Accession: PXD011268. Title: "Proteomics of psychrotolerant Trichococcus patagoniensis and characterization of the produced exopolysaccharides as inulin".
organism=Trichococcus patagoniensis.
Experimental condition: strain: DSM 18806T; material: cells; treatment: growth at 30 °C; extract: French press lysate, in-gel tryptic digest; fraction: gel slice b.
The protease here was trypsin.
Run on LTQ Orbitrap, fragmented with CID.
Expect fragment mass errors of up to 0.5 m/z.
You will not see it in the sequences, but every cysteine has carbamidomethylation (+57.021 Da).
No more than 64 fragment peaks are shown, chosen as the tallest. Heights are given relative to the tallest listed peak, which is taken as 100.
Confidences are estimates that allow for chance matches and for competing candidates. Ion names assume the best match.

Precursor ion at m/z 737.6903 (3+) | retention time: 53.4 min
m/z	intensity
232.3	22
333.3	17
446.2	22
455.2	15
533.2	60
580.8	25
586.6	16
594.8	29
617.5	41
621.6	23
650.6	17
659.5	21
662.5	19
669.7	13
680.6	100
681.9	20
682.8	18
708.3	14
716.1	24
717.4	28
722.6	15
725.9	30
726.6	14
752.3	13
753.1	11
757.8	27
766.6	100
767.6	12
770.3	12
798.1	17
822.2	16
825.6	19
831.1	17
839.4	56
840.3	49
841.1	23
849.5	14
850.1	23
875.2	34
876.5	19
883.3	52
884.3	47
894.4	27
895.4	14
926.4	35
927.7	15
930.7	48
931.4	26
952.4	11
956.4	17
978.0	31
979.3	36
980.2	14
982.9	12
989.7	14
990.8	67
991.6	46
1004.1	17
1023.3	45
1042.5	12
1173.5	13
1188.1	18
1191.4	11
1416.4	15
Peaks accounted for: 333.3 -> y3 | 446.2 -> y4 | 533.2 -> y5 | 680.6 -> y6 | 894.4 -> y8 | 1023.3 -> y9 | 617.5 -> y11(2+) | 594.8 -> b10(2+) | 659.5 -> b11(2+) | 766.6 -> b13(2+) | 883.3 -> b15(2+) | 990.8 -> b17(2+) | 895.4 -> y8 13C
Proposed peptides:
  [Gln->pyro-Glu]-QTDKPFM[Oxidation]MPIEDVFSITGR [55%]
  [Gln->pyro-Glu]-QTDKPFMM[Oxidation]PIEDVFSITGR [45%]
Same sequence; the site is what is uncertain.
Species: Trichococcus patagoniensis